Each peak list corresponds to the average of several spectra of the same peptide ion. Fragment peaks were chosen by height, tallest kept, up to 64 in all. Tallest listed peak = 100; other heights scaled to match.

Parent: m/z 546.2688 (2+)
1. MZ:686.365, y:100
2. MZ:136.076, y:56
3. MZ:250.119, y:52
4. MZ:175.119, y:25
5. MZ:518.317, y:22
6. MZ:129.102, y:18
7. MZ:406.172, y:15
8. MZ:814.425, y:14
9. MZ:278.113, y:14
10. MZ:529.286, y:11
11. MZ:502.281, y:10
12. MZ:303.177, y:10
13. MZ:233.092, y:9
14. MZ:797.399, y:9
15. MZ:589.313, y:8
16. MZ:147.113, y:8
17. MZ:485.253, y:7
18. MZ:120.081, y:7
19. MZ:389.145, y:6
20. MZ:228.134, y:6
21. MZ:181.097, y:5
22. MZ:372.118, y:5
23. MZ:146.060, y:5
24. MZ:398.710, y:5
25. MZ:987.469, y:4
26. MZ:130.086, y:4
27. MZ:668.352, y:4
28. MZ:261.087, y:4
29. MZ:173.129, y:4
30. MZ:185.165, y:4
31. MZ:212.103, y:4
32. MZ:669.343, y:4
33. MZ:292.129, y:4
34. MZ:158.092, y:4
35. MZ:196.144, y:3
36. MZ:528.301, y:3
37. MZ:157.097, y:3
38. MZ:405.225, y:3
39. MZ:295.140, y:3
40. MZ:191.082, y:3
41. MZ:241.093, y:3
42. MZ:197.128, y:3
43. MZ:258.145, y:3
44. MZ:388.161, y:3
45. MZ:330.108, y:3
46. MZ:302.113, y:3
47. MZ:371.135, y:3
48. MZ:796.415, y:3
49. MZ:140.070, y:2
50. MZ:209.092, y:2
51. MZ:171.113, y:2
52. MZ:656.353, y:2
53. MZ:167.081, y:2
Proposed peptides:
  NYQPSPMVR - 99%
Intensity explained: 67%
Bonds covered: 6 of 8
Species: Escherichia coli
Order not shown by the fragments: N1-Y2, M7-V8
Fragment annotation:
  175.119 y1
  405.225 y3
  502.281 y4
  589.313 y5
  686.365 y6
  814.425 y7
  278.113 b2
  406.172 b3
  158.092 y1-NH3
  485.253 y4-NH3
  668.352 y6-H2O
  669.343 y6-NH3
  796.415 y7-H2O
  797.399 y7-NH3
  398.710 y7-H2O^2
  261.087 b2-NH3
  388.161 b3-H2O
  389.145 b3-NH3
  250.119 a2
  292.129 YQ internal
  136.076 Imm-Y

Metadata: The specimen is from Escherichia coli. Spectra were acquired by HCD fragmentation.